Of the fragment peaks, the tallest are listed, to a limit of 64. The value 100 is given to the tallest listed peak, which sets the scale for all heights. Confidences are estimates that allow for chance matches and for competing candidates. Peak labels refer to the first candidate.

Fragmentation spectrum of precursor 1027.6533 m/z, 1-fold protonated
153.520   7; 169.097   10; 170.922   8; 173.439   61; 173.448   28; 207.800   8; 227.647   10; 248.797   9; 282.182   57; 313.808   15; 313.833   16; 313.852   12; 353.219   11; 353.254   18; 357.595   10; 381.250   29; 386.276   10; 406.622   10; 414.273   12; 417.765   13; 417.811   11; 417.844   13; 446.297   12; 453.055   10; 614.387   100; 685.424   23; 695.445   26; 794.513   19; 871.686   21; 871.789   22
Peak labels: 446.297: y4; 614.387: y6; 685.424: y7; 414.273: b4; 695.445: b7; 794.513: b8; 386.276: a4; 282.182: int. IAP; 353.219: int. IAPA; 381.250: int. PALV
Match: KTIAPALVSK
Confidence: 0.99
Molecular formula: C47H86N12O13; Bond coverage: 5 of 9; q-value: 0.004; Species: Homo sapiens; Order not fixed by the main ion series: K1-I3, P5-A6, S9-K10

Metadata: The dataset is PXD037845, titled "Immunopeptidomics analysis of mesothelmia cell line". The material is from Homo sapiens. Enzyme: none (no digestion step). Spectra were acquired on Orbitrap Fusion.